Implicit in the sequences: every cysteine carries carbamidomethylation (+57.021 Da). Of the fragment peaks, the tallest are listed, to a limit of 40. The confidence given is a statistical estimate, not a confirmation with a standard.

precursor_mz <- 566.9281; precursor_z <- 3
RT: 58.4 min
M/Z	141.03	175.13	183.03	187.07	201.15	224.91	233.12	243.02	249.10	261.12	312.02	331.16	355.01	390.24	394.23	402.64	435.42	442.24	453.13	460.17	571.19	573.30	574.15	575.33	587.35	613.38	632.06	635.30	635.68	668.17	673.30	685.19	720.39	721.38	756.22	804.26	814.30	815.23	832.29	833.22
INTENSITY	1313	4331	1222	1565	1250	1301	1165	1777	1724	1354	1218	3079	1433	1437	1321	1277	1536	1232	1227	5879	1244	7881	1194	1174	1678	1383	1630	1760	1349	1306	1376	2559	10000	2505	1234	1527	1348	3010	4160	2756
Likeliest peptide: CGHSENFFFIEVGR
Certainty: high, 99%
Modifications: only the fixed ones
Theoretical neutral mass: 1697.7620 Da
Precursor error: +0.3 ppm
Bond coverage: 9 of 13
From protein: Insulin receptor substrate 1 (IRS1, P35568)
Position in protein: 214-227
Organism: Homo sapiens
Fragment assignments:
y1: 175.13
y3: 331.16
b3: 355.01
y4-H2O or b4: 442.24
y4: 460.17
b5: 571.19
y5: 573.30
y5 M+1: 574.15
b6-NH3: 668.17
y11²⁺: 673.30
b6: 685.19
y6: 720.39
y6 M+1: 721.38
b7-H2O: 814.30
b7: 832.29
b7 M+1: 833.22

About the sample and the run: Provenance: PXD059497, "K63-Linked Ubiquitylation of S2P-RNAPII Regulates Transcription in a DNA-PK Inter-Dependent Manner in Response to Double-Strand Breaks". Sample species: Homo sapiens. Experimental condition: strain: U2OS; material: cell lysate immunoprecipitate; treatment: untreated control; antibody: control IgG; extract: immunoprecipitation, on-bead digestion. Digested with trypsin. Run on Orbitrap Fusion Lumos, fragmented with HCD. Fragment m/z values are accurate only to about 0.5.